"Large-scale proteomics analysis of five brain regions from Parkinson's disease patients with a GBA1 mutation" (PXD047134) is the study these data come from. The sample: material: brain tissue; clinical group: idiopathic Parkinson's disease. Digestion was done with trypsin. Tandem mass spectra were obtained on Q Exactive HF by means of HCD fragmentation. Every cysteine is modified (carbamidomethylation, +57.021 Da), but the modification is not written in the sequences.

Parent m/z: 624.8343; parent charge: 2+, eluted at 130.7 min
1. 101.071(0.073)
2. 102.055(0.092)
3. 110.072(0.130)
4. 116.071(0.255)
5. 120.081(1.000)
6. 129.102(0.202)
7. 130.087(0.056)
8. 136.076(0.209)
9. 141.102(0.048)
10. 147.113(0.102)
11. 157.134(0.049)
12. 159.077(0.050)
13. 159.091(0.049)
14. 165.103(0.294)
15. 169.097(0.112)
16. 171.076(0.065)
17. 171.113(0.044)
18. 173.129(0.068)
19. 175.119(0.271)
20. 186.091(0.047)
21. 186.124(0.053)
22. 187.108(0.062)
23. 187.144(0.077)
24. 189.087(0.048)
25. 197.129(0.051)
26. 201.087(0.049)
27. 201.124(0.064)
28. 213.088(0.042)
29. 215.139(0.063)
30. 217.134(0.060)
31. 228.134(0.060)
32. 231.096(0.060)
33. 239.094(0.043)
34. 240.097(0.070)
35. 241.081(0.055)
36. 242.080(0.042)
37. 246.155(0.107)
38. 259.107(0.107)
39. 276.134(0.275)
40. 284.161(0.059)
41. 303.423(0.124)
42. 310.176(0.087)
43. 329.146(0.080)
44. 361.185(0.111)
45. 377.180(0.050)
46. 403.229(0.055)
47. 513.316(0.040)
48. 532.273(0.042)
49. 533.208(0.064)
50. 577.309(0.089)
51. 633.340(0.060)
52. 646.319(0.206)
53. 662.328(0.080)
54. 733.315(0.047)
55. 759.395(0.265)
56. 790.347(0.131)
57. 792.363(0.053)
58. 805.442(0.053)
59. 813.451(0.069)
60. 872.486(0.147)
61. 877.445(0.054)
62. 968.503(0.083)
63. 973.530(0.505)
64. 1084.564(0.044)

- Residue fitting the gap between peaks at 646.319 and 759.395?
  With a residue mass of 113.084, leucine or isoleucine (L/I) matches the gap of 113.076.

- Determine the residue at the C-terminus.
  R = arginine.

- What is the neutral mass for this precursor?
  1247.654 Da, which is the difference m/z − 1.00728 multiplied by 2.

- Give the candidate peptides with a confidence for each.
  FQTLLNELDR
Confidence: 99%
Competing matches: none in contention

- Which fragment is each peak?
  120.081 = imm. F; 973.530 = y8; 276.134 = b2; 175.119 = y1; 759.395 = y6; 646.319 = y5; 872.486 = y7; 259.107 = b2-NH3; 102.055 = imm. E; 187.144 = int. TL-CO; 101.071 = imm. Q; 215.139 = int. TL; 228.134 = int. LN; 403.229 = y3; 197.129 = int. TL-H2O; 377.180 = b3; 1084.564 = y9-NH3; 532.273 = y4

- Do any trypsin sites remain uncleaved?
  None were missed.